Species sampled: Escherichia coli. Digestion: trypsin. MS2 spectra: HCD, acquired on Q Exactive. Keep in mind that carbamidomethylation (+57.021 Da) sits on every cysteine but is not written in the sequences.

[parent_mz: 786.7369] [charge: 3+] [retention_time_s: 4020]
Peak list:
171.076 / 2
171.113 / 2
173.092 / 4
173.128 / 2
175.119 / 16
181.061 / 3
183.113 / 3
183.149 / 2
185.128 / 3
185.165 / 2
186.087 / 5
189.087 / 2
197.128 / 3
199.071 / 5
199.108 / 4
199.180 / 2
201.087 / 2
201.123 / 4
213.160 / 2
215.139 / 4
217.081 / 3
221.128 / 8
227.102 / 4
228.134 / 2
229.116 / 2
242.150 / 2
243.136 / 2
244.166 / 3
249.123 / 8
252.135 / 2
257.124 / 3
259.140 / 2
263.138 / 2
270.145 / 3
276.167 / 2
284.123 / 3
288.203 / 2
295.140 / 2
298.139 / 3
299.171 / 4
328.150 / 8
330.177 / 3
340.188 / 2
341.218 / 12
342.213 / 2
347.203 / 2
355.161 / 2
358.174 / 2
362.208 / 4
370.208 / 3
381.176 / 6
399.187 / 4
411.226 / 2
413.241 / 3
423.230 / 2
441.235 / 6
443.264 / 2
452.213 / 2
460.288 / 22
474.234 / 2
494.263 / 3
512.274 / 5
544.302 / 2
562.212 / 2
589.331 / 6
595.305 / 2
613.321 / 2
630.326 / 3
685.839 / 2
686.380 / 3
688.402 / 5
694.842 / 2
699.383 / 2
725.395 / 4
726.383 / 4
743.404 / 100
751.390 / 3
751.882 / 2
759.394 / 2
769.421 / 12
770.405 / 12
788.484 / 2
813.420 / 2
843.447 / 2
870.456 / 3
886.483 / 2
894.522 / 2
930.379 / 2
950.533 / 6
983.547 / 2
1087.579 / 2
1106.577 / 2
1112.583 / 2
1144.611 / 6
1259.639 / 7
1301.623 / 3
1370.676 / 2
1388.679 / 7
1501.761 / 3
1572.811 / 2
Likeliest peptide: ESVTAGQLAIEN[+0.9840]GHYVVETLAR
Assignment confidence: 0.98
PTMs: deamidation on N12 | Elemental formula: C102H164N28O36 | Monoisotopic mass: 2357.1863 Da | Protein's organism: Escherichia coli | Order taken from the database: E1-S2, V3-Q7, Y15-V16, T19-A21
Fragment ions: 175.12 (y1); 189.09 (a2); 199.07 (b2-H2O); 217.08 (b2); 257.12 (AGQ internal); 298.14 (b3-H2O); 299.17 (GQL internal); 342.21 (y3-NH3); 358.17 (TAGQ internal); 362.21 (YVV internal); 370.21 (AGQL internal); 399.19 (b4-H2O); 443.26 (y4-NH3); 460.29 (y4); 544.30 (y9^2); 589.33 (y5); 630.33 (y11^2); 685.84 (y12-H2O^2); 688.40 (y6); 694.84 (y12^2); 751.39 (y13^2); 843.45 (y15^2); 950.53 (y8); 1087.58 (y9); 1106.58 (y21-NH3^2); 1144.61 (y10); 1259.64 (y11); 1370.68 (y12-H2O); 1388.68 (y12); 1501.76 (y13); 1572.81 (y14)